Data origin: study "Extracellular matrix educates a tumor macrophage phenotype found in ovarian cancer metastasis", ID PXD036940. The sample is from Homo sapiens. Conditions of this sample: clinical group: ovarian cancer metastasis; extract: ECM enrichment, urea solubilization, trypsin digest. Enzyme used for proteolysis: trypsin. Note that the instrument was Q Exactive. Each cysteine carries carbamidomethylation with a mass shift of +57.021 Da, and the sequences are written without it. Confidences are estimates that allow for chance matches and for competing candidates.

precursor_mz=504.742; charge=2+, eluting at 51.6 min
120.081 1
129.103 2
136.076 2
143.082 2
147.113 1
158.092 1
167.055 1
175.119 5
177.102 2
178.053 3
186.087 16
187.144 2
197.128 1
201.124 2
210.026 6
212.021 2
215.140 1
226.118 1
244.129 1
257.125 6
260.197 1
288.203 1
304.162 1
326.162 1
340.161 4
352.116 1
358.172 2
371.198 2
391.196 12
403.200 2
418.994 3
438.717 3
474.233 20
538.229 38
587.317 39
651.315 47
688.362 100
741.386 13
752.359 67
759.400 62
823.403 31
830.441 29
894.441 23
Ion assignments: 175.119 -> y(1) +R; 304.162 -> y(2) +E; 391.196 -> y(3) +S; 538.229 -> y(4) +M(ox); 651.315 -> y(5) +L; 326.162 -> y(5)(2+); 752.359 -> y(6) +T; 823.403 -> y(7) +A; 894.441 -> y(8) +A; 186.087 -> b(2) +(carb)-AA; 257.125 -> b(3) +A; 358.172 -> b(4) +T; 474.233 -> y(4)-64; 587.317 -> y(5)-64; 688.362 -> y(6)-64; 759.400 -> y(7)-64; 403.200 -> y(7)-18(2+); 830.441 -> y(8)-64; 438.717 -> y(8)-18(2+); 340.161 -> b(4)-18; 158.092 -> a(2); 143.082 -> internal AA; 187.144 -> internal TL-28; 197.128 -> internal TL-18; 215.140 -> internal TL; 226.118 -> internal AAT-18; 244.129 -> internal AAT
Leading candidate: (carb)-AAATLM(ox)SER
Probability: 85%
Alternative assignments: anything else - 15%
Monoisotopic mass: 1007.4706 Da; Bonds covered: 8 of 8; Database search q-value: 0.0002; Source protein: Band 3 anion transport protein (SLC4A1, P02730); Residues: 284-292; Taxon: Homo sapiens; Observed mass: 1007.469 Da